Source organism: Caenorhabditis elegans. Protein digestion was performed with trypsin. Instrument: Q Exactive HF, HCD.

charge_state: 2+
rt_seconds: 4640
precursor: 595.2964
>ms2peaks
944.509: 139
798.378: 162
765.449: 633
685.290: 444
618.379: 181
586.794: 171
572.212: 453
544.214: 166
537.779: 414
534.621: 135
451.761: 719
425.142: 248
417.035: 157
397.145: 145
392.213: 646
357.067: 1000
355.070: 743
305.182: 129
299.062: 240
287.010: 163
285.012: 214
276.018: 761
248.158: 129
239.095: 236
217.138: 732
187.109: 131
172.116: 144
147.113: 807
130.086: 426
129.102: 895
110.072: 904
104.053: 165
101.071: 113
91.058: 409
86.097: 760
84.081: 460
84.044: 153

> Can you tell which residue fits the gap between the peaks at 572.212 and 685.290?
The gap comes to 113.078. The residue that fits is leucine or isoleucine (L/I), residue mass 113.084.

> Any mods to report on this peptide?
None to report.

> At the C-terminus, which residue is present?
Lysine, i.e. K.

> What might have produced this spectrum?
* DGDHFLISGTK (99%)

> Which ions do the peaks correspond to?
147.113 (y1), 248.158 (y2), 305.182 (y3), 392.213 (y4), 618.379 (y6), 765.449 (y7), 451.761 (y8^2), 537.779 (y10^2), 425.142 (b4), 572.212 (b5), 685.290 (b6), 798.378 (b7), 129.102 (y1-H2O), 130.086 (y1-NH3), 397.145 (a4), 544.214 (a5), 586.794 (prec-NH3^2), 84.081 (imm K-NH3), 86.097 (imm L/I), 110.072 (imm H)

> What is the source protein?
Short/branched chain specific acyl-CoA dehydrogenase, mitochondrial (acdh-1, H2KZG6), residues 186 to 196.

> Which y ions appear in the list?
y1, y2, y3, y4, y6, y7, y8 and y10.

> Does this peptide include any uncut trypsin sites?
No missed sites.